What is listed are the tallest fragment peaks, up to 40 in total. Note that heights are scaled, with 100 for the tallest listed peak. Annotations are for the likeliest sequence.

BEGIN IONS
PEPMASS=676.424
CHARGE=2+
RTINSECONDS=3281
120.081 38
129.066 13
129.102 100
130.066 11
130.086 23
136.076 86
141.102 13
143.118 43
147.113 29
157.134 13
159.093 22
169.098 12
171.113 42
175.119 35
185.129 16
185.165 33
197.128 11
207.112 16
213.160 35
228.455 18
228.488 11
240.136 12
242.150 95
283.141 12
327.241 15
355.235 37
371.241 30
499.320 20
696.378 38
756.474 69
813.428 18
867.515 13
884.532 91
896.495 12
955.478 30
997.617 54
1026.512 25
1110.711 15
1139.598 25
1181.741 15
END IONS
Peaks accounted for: {"143.118": "a2", "157.134": "internal IA-CO", "171.113": "b2", "175.119": "y1", "185.129": "internal IA", "197.128": "internal PV", "242.150": "b3", "327.241": "a4", "355.235": "b4", "371.241": "y3", "756.474": "y7", "867.515": "y8-NH3", "884.532": "y8", "997.617": "y9", "1110.711": "y10", "1181.741": "y11"}
Putative peptide: GIALLQGSLKPVR, very high, 99%
Molecular formula: C61H110N18O16
Theoretical neutral mass: 1350.8347 Da
Explained intensity: 48%
Source protein: DNA polymerase theta (POLQ, O75417)
Residues: 504-516
Protein's organism: Homo sapiens
Precursor neutral mass: 1350.833 Da
Stretches of unproven order: G1-I2, G7-K10, P11-V12

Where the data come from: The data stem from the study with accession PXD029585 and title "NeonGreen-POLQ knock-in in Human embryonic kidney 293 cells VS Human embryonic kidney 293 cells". The sample is from Homo sapiens. The proteins had been digested by trypsin. The mass spectrometer used was Orbitrap Exploris 480, with HCD as the fragmentation method.